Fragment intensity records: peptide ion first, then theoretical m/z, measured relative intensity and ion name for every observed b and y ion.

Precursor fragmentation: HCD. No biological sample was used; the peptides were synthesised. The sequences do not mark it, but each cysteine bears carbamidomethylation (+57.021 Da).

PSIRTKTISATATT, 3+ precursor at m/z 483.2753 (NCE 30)
(120.066, 100) = y1
(185.092, 34) = b2
(221.113, 30) = y2
(342.214, 7) = b6^2
(392.737, 6) = b7^2
(449.279, 8) = b8^2
(454.277, 5) = b4
(492.795, 8) = b9^2
(528.314, 20) = b10^2
(578.838, 23) = b11^2
(614.356, 34) = b12^2
(664.880, 14) = b13^2
(683.420, 11) = b6
(784.468, 7) = b7
(897.552, 7) = b8

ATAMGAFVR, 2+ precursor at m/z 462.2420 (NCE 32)
(173.092, 20) = b2
(175.119, 17) = y1
(244.129, 5) = b3
(274.187, 3) = y2
(340.681, 2) = y6^2
(421.256, 9) = y3
(492.293, 11) = y4
(549.314, 100) = y5
(680.355, 60) = y6
(751.392, 70) = y7
(852.440, 3) = y8

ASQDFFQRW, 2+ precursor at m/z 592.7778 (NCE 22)
(159.076, 16) = b2
(205.097, 24) = y1
(287.135, 9) = b3
(361.198, 52) = y2
(392.200, 1) = y5^2
(402.162, 34) = b4
(489.257, 51) = y3
(490.733, 24) = b8^2
(513.743, 100) = y7^2
(549.230, 29) = b5
(557.259, 41) = y8^2
(636.325, 84) = y4
(696.299, 11) = b6
(783.394, 43) = y5
(824.357, 9) = b7
(898.421, 73) = y6
(980.458, 19) = b8
(1026.479, 15) = y7
(1113.511, 1) = y8

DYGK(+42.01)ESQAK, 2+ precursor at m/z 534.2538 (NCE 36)
(147.113, 13) = y1
(218.150, 20) = y2
(279.098, 17) = b2
(336.119, 2) = b3
(346.208, 8) = y3
(366.698, 6) = y6^2
(395.209, 1) = y7^2
(433.241, 46) = y4
(562.283, 53) = y5
(732.389, 17) = y6
(789.410, 100) = y7

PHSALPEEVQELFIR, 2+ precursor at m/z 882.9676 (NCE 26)
(175.119, 3) = y1
(235.119, 51) = b2
(322.151, 7) = b3
(393.188, 16) = b4
(435.271, 3) = y3
(506.272, 76) = b5
(548.355, 3) = y4
(630.335, 3) = y10^2
(732.367, 1) = b7
(805.457, 3) = y6
(834.441, 20) = y14^2
(861.410, 2) = b8
(904.525, 3) = y7
(1033.568, 3) = y8
(1162.610, 3) = y9
(1259.663, 100) = y10
(1372.747, 10) = y11
(1443.784, 7) = y12
(1530.816, 23) = y13

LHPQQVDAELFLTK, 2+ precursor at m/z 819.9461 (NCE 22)
(248.160, 3) = y2
(251.150, 72) = b2
(361.245, 2) = y3
(476.262, 1) = b4
(508.313, 1) = y4
(566.293, 1) = b10^2
(604.320, 2) = b5
(621.397, 2) = y5
(639.828, 1) = b11^2
(694.875, 100) = y12^2
(696.370, 1) = b12^2
(703.389, 2) = b6
(746.893, 2) = b13^2
(763.404, 10) = y13^2
(818.416, 2) = b7
(821.477, 3) = y7
(936.504, 3) = y8
(1018.495, 2) = b9
(1035.572, 3) = y9
(1131.579, 2) = b10
(1163.631, 5) = y10
(1278.648, 2) = b11
(1291.689, 1) = y11
(1388.742, 75) = y12
(1391.732, 3) = b12

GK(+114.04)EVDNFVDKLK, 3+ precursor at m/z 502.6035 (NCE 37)
(147.113, 33) = y1
(194.650, 1) = y3^2
(252.163, 1) = y4^2
(260.197, 41) = y2
(300.167, 19) = b2
(301.697, 7) = y5^2
(375.231, 10) = y6^2
(379.177, 1) = b6^2
(388.292, 41) = y3
(429.209, 28) = b3
(432.253, 2) = y7^2
(489.766, 6) = y8^2
(503.319, 100) = y4
(528.278, 12) = b4
(539.301, 5) = y9^2
(602.387, 83) = y5
(603.822, 9) = y10^2
(643.305, 17) = b5
(749.456, 23) = y6
(757.348, 14) = b6
(863.499, 10) = y7
(904.416, 5) = b7
(978.525, 13) = y8
(1077.594, 3) = y9
(1206.636, 2) = y10